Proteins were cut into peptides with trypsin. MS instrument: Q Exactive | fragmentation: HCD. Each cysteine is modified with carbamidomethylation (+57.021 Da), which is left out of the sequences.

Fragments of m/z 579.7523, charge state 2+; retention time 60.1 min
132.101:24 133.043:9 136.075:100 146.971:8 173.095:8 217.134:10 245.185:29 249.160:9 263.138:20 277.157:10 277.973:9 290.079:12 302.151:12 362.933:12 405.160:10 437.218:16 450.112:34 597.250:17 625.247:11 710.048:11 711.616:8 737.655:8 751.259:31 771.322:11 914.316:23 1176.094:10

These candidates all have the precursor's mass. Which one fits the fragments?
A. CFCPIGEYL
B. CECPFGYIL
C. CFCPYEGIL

B, CECPFGYIL.

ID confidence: high, 99%
Peaks accounted for:
136.075: imm. Y
450.112: b3
751.259: b6
245.185: y2
132.101: y1
914.316: b7
302.151: int. PFG
290.079: b2
277.157: int. YI
405.160: int. CPF
249.160: int. YI-CO
133.043: a1